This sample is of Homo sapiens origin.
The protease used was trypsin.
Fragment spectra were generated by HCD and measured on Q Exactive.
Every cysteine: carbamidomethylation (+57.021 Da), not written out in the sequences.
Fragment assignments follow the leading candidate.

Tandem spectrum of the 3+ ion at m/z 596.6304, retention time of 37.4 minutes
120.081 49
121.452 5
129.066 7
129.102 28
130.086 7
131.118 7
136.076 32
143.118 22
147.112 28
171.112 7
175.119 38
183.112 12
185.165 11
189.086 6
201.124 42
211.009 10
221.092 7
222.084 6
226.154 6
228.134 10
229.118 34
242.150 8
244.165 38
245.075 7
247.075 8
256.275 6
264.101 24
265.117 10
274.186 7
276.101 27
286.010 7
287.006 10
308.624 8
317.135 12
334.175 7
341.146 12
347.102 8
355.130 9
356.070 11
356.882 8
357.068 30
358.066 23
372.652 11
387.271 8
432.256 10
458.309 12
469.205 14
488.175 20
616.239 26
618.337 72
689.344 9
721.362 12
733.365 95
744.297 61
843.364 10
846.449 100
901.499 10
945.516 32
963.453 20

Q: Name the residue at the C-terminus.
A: Residue: arginine (R).

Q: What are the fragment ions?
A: 175.119 (y1) | 274.186 (y2) | 387.271 (y3) | 458.309 (y4) | 618.337 (y5) | 733.365 (y6) | 846.449 (y7) | 945.516 (y8) | 276.101 (b2) | 488.175 (b4) | 616.239 (b5) | 744.297 (b6) | 843.364 (b7) | 201.124 (IN(+0.98)-CO internal) | 228.134 (QV internal) | 229.118 (IN(+0.98) internal) | 341.146 (QPD internal) | 347.102 (N(+0.98)CA internal) | 469.205 (QPDQ internal)

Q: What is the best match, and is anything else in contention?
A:
  M(+15.99)QPDQQVVIN(+0.98)CAIVR [confident]

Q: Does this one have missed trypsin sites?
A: None were missed.

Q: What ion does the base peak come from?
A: The peak at m/z 846.449 comes from y7, that is, the last 7 residues (INCAIVR), charge 1+.